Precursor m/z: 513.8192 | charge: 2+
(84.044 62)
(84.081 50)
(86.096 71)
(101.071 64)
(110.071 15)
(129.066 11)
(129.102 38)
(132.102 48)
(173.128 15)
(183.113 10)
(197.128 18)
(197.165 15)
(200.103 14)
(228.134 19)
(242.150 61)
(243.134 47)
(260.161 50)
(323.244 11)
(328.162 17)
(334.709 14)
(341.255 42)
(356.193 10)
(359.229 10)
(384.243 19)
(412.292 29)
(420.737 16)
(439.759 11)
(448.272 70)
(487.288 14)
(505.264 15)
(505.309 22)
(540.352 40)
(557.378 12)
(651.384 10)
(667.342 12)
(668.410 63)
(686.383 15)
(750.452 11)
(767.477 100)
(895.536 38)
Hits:
* KVIAQQVQL	confident, 99%
Modified residues: none
Precursor error: +0.5 ppm
Bonds covered: 6 of 8
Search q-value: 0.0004
Species: Homo sapiens
Peak labels:
132.102	y1 +L
260.161	y2 +Q
359.229	y3 +V
487.288	y4 +Q
686.383	y6 +AQ
341.255	b3 +KVI
412.292	b4 +A
540.352	b5 +Q
668.410	b6 +Q
334.709	b6++
767.477	b7 +V
384.243	b7++
895.536	b8 +Q
448.272	b8++
242.150	y2-H2O
243.134	y2-NH3
323.244	b3-H2O
651.384	b6-NH3
750.452	b7-NH3
439.759	b8-NH3++
505.309	prec-NH3++
200.103	AQ internal
228.134	QV internal
328.162	AQQ internal
356.193	QQV internal
84.044	immonium Q-NH3
84.081	immonium K-NH3
86.096	immonium L/I
101.071	immonium Q

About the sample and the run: Organism: Homo sapiens. Enzyme: none (no digestion step). Mass spectrometer: Orbitrap Fusion. Fragmentation method: HCD.